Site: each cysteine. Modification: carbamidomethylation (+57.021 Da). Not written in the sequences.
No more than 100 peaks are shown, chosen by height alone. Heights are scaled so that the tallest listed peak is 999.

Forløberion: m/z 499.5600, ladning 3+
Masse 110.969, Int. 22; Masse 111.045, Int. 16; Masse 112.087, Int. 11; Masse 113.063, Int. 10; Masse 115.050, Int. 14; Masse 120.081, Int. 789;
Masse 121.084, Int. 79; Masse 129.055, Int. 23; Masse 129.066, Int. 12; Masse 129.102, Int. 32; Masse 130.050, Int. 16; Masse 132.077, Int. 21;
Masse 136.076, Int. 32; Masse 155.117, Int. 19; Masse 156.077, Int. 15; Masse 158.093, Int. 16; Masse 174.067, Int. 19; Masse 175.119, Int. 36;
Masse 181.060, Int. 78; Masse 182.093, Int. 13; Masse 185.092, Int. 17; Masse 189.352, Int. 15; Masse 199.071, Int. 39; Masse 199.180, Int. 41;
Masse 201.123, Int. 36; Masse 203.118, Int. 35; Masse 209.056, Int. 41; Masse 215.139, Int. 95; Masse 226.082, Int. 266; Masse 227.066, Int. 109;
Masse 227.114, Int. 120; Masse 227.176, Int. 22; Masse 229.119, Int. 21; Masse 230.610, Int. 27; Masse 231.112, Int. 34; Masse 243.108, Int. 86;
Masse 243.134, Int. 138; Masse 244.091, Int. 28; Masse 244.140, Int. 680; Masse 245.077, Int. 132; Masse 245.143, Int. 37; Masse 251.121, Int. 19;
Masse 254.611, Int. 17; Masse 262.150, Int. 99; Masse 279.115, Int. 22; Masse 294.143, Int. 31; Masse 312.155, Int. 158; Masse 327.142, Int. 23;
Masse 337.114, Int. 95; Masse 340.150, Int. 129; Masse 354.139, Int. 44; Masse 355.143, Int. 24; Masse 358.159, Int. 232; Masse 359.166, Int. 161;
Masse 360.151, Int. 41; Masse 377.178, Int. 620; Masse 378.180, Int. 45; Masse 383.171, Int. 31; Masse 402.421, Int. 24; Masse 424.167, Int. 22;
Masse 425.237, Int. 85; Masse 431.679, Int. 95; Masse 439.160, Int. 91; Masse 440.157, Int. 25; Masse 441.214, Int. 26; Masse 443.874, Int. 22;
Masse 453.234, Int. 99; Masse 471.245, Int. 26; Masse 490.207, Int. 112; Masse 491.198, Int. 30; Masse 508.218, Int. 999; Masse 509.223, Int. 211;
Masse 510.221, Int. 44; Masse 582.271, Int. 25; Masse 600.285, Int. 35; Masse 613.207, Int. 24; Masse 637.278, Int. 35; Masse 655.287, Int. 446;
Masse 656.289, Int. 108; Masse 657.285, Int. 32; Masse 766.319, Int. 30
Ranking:
1) EDILENQFMDSR (high)
Monoisotopic mass: 1495.6613 Da | Precursor error: -2.1 ppm | Cleavages seen: 9 of 11 | Source protein: Glutathione S-transferase Mu 2 (GSTM2, P28161) | Residues: 97-108 | Organism: Homo sapiens | Residues the ladder does not order: E1-D2, N6-Q7
Assignments: 112.087 = immonium R-NH3; 120.081 = immonium F; 121.084 = immonium F M+1; 158.093 = y1-NH3; 175.119 = y1; 199.180 = internal-IL-CO; 201.123 = internal-DI-CO; 215.139 = internal-LE-CO; 226.082 = internal-EN-H2O; 227.066 = b2-H2O; 227.176 = internal-IL; 229.119 = internal-DI; 243.108 = internal-NQ; 243.134 = internal-LE; 244.091 = internal-EN; 244.140 = y2-H2O; 245.077 = b2; 245.143 = y2-H2O M+1; 251.121 = internal-FM-CO; 254.611 = y4(2+); 262.150 = y2; 279.115 = internal-FM; 340.150 = b3-H2O; 358.159 = b3; 359.166 = y3-H2O; 360.151 = y3-NH3; 377.178 = y3; 378.180 = y3 M+1; 383.171 = y6-H2O(2+); 453.234 = b4-H2O; 471.245 = b4; 490.207 = y4-H2O; 508.218 = y4; 509.223 = y4 M+1; 510.221 = y4 M+2; 582.271 = b5-H2O; 600.285 = b5; 637.278 = y5-H2O; 655.287 = y5; 656.289 = y5 M+1; 766.319 = y6-NH3

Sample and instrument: Sample: Homo sapiens. The peptides come from proteins digested with trypsin. The technique used to fragment the peptides was HCD.